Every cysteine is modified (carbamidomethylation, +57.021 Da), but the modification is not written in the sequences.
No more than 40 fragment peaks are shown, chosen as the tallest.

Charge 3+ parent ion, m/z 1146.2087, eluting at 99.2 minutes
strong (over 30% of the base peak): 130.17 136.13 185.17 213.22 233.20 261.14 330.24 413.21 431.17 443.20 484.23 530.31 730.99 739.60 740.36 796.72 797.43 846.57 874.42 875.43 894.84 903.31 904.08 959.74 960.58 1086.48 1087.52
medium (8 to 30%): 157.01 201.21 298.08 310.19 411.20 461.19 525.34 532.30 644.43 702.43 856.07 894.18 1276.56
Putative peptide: EWDVLLHADRDGALVNLMNSTPDGDYQTYK (highly likely, 90%)
Modifications: none
Formula: C150H226N40O51S
Theoretical neutral mass: 3435.6041 Da
Mass error: +0.0 ppm
Backbone bonds with an ion: 10 of 29
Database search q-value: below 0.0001
From protein: Pyruvate dehydrogenase E1 component (aceE, A0R0B0)
Residues: 327-356
Order not fixed by the main ion series: E1-D3, L5-L14, V15-N16, M18-T21, P22-D23, G24-D25, Y26-Q27, Y29-K30
Identified fragments: 310.19 is y2; 411.20 is y3; 702.43 is y5; 874.42 is y7; 1086.48 is y9; 431.17 is b3; 530.31 is b4; 796.72 is b14 2+; 903.31 is b16 2+; 959.74 is b17 2+; 298.08 is b2-H2O; 413.21 is b3-H2O; 894.18 is b16-H2O 2+; 136.13 is immonium Y

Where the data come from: Derived from Mycolicibacterium smegmatis. Recorded for this sample: material: whole cells; medium: Middlebrook 7H9; time: mid-exponential phase (OD600 0.8); genotype: nagA deletion mutant. Enzyme: trypsin. The experiment used Orbitrap Fusion as its mass spectrometer. Low-resolution MS/MS; allow 0.5 m/z on fragment masses.